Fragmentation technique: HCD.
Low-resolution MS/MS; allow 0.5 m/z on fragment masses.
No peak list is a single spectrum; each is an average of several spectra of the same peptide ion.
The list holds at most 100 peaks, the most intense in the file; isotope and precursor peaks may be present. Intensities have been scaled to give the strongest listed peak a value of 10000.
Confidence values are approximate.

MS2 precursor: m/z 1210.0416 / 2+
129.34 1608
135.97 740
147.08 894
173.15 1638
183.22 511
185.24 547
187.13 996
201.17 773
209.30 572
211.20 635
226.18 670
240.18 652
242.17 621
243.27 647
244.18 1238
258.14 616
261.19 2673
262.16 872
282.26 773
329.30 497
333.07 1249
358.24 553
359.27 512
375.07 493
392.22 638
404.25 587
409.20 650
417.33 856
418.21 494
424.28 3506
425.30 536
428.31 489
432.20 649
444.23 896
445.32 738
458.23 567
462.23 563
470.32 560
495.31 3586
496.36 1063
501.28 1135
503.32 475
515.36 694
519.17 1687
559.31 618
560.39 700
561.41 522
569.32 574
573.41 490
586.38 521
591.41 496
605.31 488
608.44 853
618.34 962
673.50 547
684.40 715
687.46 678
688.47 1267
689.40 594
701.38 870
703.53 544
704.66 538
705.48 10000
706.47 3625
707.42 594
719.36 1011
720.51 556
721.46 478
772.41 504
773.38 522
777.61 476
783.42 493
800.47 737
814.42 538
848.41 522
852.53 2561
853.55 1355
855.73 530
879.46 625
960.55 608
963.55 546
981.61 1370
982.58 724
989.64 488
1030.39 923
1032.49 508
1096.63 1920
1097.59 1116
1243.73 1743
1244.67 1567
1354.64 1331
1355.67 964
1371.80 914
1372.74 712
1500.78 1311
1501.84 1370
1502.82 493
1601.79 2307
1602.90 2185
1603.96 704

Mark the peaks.
147.08  y1
173.15  a2
183.22  b2-H2O
201.17  b2
240.18  b3-H2O
243.27  y2-H2O
244.18  y2-NH3
258.14  b3
261.19  y2
424.28  y3
425.30  y3 13C
444.23  b5
495.31  y4
496.36  y4 13C
586.38  b6-H2O
591.41  y5-NH3
608.44  y5
687.46  y6-H2O
688.47  y6-NH3
689.40  y6-NH3 13C
701.38  b7-H2O
705.48  y6
706.47  y6 13C
719.36  b7
720.51  b7 13C
800.47  b8-H2O
852.53  y7
853.55  y7 13C
963.55  y8-H2O
981.61  y8
982.58  y8 13C
1030.39  b10-H2O
1096.63  y9
1097.59  y9 13C
1243.73  y10
1244.67  y10 13C
1354.64  y11-NH3
1355.67  y11-NH3 13C
1371.80  y11
1372.74  y11 13C
1500.78  y12
1501.84  y12 13C
1601.79  y13
1602.90  y13 13C

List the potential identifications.
SIGEGC[Carbamidomethyl]DVTEQFDEFPLAYNK
Assignment confidence: confident, 99%

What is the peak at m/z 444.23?
You are looking at b5 at m/z 444.23, which corresponds to the first 5 residues (SIGEG), charge 1+.

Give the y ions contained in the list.
y1, y2, y3, y4, y5, y6, y7, y8, y9, y10, y11, y12 and y13.

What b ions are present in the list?
b2, b3, b5 and b7.